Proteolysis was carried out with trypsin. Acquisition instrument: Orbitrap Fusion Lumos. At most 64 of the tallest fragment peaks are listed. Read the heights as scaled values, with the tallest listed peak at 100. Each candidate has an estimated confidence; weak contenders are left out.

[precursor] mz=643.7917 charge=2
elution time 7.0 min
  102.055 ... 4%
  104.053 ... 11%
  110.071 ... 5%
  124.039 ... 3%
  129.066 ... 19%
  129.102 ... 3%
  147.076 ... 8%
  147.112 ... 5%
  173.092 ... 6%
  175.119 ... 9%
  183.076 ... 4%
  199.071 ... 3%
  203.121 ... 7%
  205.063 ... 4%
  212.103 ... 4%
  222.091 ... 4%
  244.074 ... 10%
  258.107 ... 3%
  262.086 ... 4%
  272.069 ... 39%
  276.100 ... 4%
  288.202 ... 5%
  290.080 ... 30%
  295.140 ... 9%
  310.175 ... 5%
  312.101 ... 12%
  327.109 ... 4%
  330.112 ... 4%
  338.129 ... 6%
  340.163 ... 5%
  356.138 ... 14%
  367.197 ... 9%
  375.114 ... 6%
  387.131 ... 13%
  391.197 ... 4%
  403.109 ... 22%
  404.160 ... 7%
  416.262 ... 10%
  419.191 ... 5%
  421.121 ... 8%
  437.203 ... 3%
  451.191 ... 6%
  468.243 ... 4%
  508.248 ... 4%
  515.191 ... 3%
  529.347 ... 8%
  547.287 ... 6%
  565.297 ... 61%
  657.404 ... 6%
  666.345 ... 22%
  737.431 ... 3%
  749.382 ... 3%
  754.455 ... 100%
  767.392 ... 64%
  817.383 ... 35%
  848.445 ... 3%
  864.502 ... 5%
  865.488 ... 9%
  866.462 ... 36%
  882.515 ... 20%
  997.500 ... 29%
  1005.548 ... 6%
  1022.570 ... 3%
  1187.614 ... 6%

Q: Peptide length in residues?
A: Length: 11 residues.

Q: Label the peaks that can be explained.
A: {"102.055": "a1", "104.053": "Imm-M", "129.102": "y1-H2O", "147.112": "y1", "262.086": "a2", "272.069": "b2-H2O", "290.080": "b2", "310.175": "y2", "367.197": "y3", "403.109": "b3-H2O", "419.191": "PTGY internal", "421.121": "b3", "468.243": "y4", "547.287": "y5-H2O", "565.297": "y5", "666.345": "y6", "749.382": "y7-H2O", "767.392": "y7", "848.445": "y8-H2O", "866.462": "y8", "997.500": "y9"}

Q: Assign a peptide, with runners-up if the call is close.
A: EC(+57.02)MVTTPTGYK (prob. 99%)